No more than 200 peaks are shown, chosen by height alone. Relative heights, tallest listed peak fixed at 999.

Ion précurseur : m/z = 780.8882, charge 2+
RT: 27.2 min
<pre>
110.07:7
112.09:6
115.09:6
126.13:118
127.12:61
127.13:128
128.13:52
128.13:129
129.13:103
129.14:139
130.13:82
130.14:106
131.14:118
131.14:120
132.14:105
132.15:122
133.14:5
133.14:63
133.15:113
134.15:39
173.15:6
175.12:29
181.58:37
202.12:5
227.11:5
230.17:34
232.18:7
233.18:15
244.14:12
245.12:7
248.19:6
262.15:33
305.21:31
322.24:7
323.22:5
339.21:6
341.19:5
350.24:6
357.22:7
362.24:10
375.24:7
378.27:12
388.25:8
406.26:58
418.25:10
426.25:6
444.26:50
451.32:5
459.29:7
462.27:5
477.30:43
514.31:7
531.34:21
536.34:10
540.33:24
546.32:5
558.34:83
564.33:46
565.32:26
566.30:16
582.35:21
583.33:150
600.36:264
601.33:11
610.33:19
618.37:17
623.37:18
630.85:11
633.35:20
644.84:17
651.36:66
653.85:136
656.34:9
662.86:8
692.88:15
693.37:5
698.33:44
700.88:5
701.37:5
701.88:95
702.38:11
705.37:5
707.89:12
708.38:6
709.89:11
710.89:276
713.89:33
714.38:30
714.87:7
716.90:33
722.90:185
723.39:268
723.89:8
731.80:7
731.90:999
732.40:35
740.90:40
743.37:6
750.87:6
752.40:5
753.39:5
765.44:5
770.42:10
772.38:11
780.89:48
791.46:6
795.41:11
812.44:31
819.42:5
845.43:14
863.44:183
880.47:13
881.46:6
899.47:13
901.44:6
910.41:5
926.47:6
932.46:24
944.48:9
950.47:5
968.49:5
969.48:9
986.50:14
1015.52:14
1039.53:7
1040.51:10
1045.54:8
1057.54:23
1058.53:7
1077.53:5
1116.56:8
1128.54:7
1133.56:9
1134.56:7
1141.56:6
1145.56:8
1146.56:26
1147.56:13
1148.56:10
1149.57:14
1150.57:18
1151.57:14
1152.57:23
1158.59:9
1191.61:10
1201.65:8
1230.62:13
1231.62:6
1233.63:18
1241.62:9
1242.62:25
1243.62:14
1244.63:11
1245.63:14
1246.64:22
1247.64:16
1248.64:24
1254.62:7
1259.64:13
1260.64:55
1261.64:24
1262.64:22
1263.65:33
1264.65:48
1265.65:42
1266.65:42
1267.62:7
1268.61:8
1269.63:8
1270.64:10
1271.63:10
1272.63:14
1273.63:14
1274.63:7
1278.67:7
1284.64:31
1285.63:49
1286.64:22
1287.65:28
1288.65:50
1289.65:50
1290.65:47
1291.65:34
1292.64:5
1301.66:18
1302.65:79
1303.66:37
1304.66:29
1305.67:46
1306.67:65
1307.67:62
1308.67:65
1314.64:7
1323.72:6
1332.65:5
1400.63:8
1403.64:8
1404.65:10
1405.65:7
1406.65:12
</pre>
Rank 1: (tmtpro)-TASSPDS(ph)LRSR [0.98]
PTMs: a TMTpro tag on the N-terminus and phosphorylation on S7 | Matched intensity: 52% | Bond coverage: 9 of 10 | Observed mass: 1559.762 Da | Order not fixed by the main ion series: P5-D6
Peak annotations: 112.09 -> immonium R-NH3; 126.13 -> reporter ion; 127.12 -> reporter ion; 127.13 -> reporter ion; 128.13 -> reporter ion; 128.13 -> reporter ion; 129.13 -> reporter ion; 129.14 -> reporter ion; 130.13 -> reporter ion; 130.14 -> reporter ion; 131.14 -> reporter ion; 131.14 -> reporter ion; 132.14 -> reporter ion; 132.15 -> reporter ion; 133.14 -> reporter ion; 133.14 -> reporter ion; 133.15 -> reporter ion; 134.15 -> reporter ion; 175.12 -> y1+; 244.14 -> y2-H2O+; 245.12 -> y2-NH3+; 262.15 -> y2+; 305.21 -> tag ion; 339.21 -> internal LRS-H2O; 357.22 -> internal LRS; 378.27 -> a1+; 406.26 -> b1+; 418.25 -> y3+; 459.29 -> b2-H2O+; 477.30 -> b2+; 514.31 -> y4-NH3+; 531.34 -> y4+; 536.34 -> a3+; 546.32 -> b3-H2O+; 564.33 -> b3+; 600.36 -> y5-H3PO4+; 601.33 -> b9-H3PO4++; 623.37 -> a4+; 633.35 -> b4-H2O+; 644.84 -> b10-H3PO4++; 651.36 -> b4+; 698.33 -> y5+; 731.90 -> p-H3PO4++; 732.40 -> p-H3PO4++ isotope; 772.38 -> p-NH3++; 780.89 -> p++; 812.44 -> y7-H3PO4+; 845.43 -> b6-H2O+; 863.44 -> b6+; 899.47 -> y8-H3PO4+; 910.41 -> y7+; 932.46 -> b7-H3PO4+; 986.50 -> y9-H3PO4+; 1045.54 -> b8-H3PO4+; 1057.54 -> y10-H3PO4+; 1058.53 -> y10-H3PO4+ isotope; 1201.65 -> b9-H3PO4+

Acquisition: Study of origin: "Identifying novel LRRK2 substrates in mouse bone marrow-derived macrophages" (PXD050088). Species: Mus musculus. Cells lysed in urea buffer, reduced, alkylated, digested with LysC and trypsin, TMTpro 16-plex labelled and pooled. Phosphopeptides enriched by sequential metal oxide affinity chromatography (SMOAC), basic reversed-phase fractionated, analysed on an Orbitrap Eclipse with HCD MS2 or SPS MS3. Recorded for this sample: material: bone marrow-derived macrophages. Enzyme used for proteolysis: trypsin. The fragmentation method was HCD, and the measurements were made on Orbitrap Eclipse.